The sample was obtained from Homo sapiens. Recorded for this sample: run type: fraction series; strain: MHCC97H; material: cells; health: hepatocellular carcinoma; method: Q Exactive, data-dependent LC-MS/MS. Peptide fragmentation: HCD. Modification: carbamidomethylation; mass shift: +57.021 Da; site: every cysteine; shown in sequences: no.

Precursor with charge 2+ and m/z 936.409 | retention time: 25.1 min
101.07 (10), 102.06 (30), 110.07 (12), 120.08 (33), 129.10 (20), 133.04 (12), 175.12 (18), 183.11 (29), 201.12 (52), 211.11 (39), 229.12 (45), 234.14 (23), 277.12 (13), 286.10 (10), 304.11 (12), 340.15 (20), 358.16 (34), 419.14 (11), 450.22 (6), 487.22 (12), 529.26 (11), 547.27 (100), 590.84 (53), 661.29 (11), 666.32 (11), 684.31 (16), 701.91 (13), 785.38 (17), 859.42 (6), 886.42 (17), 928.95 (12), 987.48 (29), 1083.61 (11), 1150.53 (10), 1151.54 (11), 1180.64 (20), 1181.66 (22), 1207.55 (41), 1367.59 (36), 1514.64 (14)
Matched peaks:
102.06  a1
110.07  imm(H)
120.08  imm(F)
129.10  y1-H2O
133.04  imm(C(cam))
201.12  a2
211.11  b2-H2O
229.12  b2
234.14  y2
277.12  EF internal
286.10  SES-H2O internal
304.11  SES internal
340.15  b3-H2O
358.16  b3
450.22  y4
487.22  b4-H2O
529.26  y5-H2O
547.27  y5
666.32  y6-H2O
785.38  y7
886.42  y8
987.48  y9
1150.53  y10
1151.54  y10 isotope
1207.55  y11
1367.59  y12
1514.64  y13
Match: EVEFCGYTTTHPSESK (confidence 99%)
Modified residues: only the fixed ones
Elemental formula: C80H118N20O30S
Monoisotopic mass: 1870.8043 Da
Backbone bonds with an ion: 11 of 15
Taxon: Homo sapiens
Neutral mass: 1870.803 Da
Order not shown by the fragments: E1-V2, T10-H11, S13-E14, S15-K16